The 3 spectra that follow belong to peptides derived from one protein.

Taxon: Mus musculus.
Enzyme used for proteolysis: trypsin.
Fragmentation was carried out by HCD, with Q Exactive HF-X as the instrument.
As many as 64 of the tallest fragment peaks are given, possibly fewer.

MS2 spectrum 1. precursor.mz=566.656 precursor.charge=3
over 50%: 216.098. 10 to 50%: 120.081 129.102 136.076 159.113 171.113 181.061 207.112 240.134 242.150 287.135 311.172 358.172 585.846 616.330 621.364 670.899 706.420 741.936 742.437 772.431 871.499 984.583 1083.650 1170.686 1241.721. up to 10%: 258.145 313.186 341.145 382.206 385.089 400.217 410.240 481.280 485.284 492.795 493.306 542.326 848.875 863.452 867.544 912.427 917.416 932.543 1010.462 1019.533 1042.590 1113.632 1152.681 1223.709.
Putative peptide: SQAAVASVIVRPPSSTK (secure)
Ions assigned: b2+ 216.098 | y12++ 621.364 | y9+ 984.583 | b3+ 287.135 | internal-AAV 242.150 | y1-H2O+ 129.102 | y8+ 871.499 | y6+ 616.330 | y11++ 585.846 | y11+ 1170.686 | y13++ 670.899 | y15++ isotope 742.437 | internal-AV 171.113 | y15++ 741.936 | y7+ 772.431 | y12+ 1241.721 | y14++ 706.420 | y10+ 1083.650 | internal-VAS-H2O 240.134 | b4+ 358.172 | internal-VAS 258.145 | y10++ 542.326 | internal-AAVA 313.186 | b4-NH3+ 341.145 | y9++ 492.795 | y11-H2O+ 1152.681 | y12-H2O+ 1223.709

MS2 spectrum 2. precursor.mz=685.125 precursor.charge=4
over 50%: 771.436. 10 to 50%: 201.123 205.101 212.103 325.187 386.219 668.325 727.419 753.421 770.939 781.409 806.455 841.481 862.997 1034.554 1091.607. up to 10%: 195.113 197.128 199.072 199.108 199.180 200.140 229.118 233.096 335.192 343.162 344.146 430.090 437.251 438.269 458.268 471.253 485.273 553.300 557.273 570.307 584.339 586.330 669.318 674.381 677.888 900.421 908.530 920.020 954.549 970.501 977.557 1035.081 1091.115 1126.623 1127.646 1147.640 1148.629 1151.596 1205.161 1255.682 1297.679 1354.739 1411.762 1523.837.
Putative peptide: TMPNILDDIIASVVENKIPPNKTSK (secure)
Ions assigned: y7+ 771.436 | a2+ 205.101 | y15++ 806.455 | internal-PN 212.103 | internal-PNILDD 668.325 | internal-PNI 325.187 | y14++ 770.939 | y20++ isotope 1091.607 | y16++ 862.997 | y7-H2O+ 753.421 | internal-LD-CO 201.123 | y7++ 386.219 | y13++ 727.419 | y19++ 1034.554 | y6+ 674.381 | internal-PNILD 553.300 | y12++ 677.888 | b2+ 233.096 | internal-LD 229.118 | y20++ 1091.115 | internal-LDD 344.146 | internal-PNIL 438.269 | b8+ 900.421 | b5+ 557.273 | y21++ 1147.640 | y3+ 335.192 | y11+ 1255.682 | internal-PPNK 437.251 | internal-ENKI 485.273 | internal-PP 195.113 | internal-VEN 343.162 | internal-VENK 471.253 | y14-NH3+ 1523.837

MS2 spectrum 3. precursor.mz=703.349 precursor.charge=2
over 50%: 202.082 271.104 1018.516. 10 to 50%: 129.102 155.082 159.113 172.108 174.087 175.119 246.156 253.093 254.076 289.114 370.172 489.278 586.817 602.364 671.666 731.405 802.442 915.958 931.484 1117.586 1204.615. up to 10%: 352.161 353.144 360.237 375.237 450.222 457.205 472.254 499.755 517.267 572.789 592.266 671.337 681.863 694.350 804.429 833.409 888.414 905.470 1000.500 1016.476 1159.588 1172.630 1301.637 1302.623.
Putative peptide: NSSVSEAELNTVR (secure)
Ions assigned: y9+ 1018.516 | b2+ 202.082 | b3-H2O+ 271.104 | y7+ 802.442 | y1+ 175.119 | b4-H2O+ 370.172 | a2+ 174.087 | y8+ 931.484 | y10+ 1117.586 | y6+ 731.405 | y5+ 602.364 | y11+ 1204.615 | b3+ 289.114 | y4+ 489.278 | precursor-H2O++ 694.350 | y9-H2O+ 1000.500 | y3+ 375.237 | y4-NH3+ 472.254 | b5-H2O+ 457.205

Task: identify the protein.
Probable JmjC domain-containing histone demethylation protein 2C (Jmjd1c, Q69ZK6).